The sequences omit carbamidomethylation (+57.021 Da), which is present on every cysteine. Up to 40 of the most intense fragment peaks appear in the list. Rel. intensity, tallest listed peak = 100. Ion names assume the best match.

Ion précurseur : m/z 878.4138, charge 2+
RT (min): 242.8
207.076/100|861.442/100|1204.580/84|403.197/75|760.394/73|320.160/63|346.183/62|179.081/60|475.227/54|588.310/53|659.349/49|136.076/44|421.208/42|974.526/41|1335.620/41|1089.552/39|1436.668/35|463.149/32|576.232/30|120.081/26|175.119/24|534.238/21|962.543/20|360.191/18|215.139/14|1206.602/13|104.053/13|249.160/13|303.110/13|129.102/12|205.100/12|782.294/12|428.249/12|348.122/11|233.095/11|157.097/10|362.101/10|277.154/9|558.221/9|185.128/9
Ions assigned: 175.119 is y1 +R | 346.183 is y3 +GN | 475.227 is y4 +E | 588.310 is y5 +L | 659.349 is y6 +A | 760.394 is y7 +T | 861.442 is y8 +T | 974.526 is y9 +L | 1089.552 is y10 +D | 1204.580 is y11 +D | 1335.620 is y12 +M | 1436.668 is y13 +T | 207.076 is b1 +(+43.01)-Y | 320.160 is b2 +L | 421.208 is b3 +T | 403.197 is b3-H2O | 534.238 is b4-H2O | 179.081 is a1 | 185.128 is internal AL | 205.100 is internal TM-CO | 215.139 is internal LT | 233.095 is internal TM | 348.122 is internal TMD | 362.101 is internal MDD | 463.149 is internal TMDD | 104.053 is immonium M | 136.076 is immonium Y
Ranking: {"(+43.01)-YLTMDDLTTALEGNR": "99%"}
Elemental formula: C73H118N20O28S; Bonds covered: 13 of 14; Order taken from the database: G13-N14

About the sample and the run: Organism(s): Homo sapiens. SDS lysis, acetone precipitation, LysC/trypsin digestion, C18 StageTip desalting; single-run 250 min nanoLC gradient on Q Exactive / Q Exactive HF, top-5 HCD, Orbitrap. Conditions of this sample: material: cell line; strain: KURAMOCHI. The digest was prepared with trypsin. Ions fragmented via HCD.